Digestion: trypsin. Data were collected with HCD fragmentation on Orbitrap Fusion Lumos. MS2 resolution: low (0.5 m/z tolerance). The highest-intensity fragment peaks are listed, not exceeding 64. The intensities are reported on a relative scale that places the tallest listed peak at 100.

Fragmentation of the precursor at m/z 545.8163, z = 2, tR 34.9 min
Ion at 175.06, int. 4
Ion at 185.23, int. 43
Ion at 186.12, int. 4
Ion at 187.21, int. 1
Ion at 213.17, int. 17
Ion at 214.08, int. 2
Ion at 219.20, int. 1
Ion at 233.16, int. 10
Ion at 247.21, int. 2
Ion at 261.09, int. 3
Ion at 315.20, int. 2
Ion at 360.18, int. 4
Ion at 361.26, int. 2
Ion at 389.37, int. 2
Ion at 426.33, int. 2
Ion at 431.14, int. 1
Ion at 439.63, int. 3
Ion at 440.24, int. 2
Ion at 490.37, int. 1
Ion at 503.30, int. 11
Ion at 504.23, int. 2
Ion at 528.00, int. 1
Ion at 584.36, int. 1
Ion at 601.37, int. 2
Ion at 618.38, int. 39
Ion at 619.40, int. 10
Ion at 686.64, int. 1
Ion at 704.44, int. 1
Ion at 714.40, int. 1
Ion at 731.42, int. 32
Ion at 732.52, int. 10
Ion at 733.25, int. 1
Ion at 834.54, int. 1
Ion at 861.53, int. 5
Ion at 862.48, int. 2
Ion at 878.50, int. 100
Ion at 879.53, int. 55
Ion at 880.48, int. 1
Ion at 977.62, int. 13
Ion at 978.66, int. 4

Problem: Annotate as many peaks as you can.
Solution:
- 175.06: y1 +R
- 503.30: y4 +NTL
- 618.38: y5 +D
- 731.42: y6 +I
- 878.50: y7 +F
- 439.63: y7^2
- 977.62: y8 +V
- 213.17: b2 +IV
- 360.18: b3 +F
- 601.37: y5-NH3
- 861.53: y7-NH3
- 185.23: a2
- 504.23: y4+i
- 619.40: y5+i
- 732.52: y6+i
- 862.48: y7-NH3+i
- 879.53: y7+i
- 978.66: y8+i

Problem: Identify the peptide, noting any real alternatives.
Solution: {"IVFIDNTLR": "99%"}

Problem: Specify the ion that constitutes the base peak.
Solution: At m/z 878.50 the ion is y7, which denotes the last 7 residues (FIDNTLR), charge 1+.

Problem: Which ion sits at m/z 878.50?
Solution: The signal at m/z 878.50 corresponds to y7, namely the last 7 residues (FIDNTLR), charge 1+.

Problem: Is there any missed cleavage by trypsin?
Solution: No missed sites.

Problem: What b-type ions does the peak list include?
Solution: b2 and b3.